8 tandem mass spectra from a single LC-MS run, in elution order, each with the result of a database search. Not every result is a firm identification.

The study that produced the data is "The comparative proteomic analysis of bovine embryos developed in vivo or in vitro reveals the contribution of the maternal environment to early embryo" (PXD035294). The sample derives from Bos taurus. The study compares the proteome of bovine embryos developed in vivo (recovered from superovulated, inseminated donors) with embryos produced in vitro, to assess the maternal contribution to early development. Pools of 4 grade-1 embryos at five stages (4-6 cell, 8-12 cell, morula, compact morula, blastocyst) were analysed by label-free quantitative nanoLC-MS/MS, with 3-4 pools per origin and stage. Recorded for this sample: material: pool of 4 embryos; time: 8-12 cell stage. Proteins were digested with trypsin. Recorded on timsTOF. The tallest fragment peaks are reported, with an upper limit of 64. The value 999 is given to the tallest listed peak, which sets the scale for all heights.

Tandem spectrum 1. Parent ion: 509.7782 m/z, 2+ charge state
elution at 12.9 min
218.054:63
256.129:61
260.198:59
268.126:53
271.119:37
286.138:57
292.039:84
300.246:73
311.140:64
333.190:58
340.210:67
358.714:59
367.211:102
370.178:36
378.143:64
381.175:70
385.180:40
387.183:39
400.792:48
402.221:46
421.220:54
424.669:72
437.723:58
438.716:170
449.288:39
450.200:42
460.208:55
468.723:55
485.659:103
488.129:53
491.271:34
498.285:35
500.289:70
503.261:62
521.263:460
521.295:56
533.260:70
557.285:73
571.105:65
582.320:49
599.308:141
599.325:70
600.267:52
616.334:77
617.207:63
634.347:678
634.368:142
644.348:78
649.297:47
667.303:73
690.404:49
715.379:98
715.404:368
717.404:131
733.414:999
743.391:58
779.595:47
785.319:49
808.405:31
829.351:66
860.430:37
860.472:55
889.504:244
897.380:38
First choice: unidentified

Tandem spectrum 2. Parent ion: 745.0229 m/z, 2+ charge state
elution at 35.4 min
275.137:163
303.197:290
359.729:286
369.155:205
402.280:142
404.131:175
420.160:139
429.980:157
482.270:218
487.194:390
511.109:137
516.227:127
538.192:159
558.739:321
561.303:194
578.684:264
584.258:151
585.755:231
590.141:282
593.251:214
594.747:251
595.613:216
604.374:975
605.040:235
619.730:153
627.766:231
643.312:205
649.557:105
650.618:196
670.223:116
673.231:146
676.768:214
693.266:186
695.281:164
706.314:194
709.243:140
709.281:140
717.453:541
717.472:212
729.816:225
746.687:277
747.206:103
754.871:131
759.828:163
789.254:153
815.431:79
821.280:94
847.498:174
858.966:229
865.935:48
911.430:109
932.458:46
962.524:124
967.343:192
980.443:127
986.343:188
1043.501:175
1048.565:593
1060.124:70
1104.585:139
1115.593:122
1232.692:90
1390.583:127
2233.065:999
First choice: no peptide assigned

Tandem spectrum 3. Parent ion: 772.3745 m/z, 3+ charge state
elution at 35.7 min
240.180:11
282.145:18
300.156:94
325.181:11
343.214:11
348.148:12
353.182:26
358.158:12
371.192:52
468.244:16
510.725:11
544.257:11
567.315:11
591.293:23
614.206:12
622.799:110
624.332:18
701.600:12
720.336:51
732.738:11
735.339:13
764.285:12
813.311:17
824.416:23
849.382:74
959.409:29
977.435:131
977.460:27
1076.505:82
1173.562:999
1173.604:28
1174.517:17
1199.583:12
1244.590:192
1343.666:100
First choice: no reliable match

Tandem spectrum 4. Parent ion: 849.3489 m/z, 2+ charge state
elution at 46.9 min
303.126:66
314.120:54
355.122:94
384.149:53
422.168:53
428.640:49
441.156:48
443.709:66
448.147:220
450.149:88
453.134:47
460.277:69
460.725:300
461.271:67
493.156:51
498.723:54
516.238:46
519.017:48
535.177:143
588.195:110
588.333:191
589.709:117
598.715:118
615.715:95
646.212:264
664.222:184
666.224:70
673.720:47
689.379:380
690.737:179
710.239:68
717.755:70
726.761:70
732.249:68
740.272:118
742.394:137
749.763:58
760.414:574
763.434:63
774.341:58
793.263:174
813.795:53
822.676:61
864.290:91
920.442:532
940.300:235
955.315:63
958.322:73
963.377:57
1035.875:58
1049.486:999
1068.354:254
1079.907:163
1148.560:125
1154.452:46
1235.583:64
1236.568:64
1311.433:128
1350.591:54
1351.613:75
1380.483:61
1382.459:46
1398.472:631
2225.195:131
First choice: unknown

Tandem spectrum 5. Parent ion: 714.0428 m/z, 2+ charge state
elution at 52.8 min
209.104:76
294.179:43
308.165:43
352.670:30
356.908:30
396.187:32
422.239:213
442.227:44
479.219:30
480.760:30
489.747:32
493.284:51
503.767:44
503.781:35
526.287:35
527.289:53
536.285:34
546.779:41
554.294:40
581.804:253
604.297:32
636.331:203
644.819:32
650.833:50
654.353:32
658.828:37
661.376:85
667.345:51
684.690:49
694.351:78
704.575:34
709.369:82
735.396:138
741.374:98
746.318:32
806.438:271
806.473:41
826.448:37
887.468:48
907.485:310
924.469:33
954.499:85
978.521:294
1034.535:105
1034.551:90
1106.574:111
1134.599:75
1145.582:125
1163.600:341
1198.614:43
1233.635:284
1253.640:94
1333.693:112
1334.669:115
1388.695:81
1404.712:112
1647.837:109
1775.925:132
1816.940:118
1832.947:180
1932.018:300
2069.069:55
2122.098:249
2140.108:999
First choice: no peptide assigned

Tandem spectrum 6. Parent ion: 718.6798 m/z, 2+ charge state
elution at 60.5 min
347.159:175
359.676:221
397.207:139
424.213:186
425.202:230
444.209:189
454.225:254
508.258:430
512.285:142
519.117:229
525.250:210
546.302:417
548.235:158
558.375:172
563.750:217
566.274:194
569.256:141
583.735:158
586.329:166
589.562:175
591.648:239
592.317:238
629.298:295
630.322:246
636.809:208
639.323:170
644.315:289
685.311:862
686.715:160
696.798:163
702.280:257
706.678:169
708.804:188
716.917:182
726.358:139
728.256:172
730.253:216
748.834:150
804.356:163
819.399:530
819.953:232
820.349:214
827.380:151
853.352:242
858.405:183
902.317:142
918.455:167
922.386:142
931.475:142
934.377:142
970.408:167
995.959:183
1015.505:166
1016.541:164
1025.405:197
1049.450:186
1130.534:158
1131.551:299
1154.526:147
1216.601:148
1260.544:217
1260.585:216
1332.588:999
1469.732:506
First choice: none found

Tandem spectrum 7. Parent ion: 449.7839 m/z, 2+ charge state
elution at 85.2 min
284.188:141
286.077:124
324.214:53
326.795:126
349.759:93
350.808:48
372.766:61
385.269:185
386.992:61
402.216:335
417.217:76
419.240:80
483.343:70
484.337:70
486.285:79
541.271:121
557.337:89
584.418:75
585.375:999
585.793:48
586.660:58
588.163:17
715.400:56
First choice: no peptide assigned

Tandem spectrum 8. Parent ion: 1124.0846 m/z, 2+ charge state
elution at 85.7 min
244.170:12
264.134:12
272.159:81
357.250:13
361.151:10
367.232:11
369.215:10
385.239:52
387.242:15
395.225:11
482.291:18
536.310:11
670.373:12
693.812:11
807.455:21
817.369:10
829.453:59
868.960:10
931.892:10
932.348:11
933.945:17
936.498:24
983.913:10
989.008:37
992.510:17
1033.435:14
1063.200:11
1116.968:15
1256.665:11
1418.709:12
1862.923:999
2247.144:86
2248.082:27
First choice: SALIPPVEETAFYPSPYPIR
Estimated probability: 90%
Formula: C107H159N23O30
Protein match: Presenilin-associated rhomboid-like protein, mitochondrial (PARL, Q2KHV4)
Identified fragments: 829.453 -> y7, 992.510 -> y8, 272.159 -> b3, 385.239 -> b4, 482.291 -> b5, 807.455 -> b8, 936.498 -> b9, 1418.709 -> b13, 1862.923 -> b17, 367.232 -> b4-H2O, 357.250 -> a4, 2247.144 -> precursor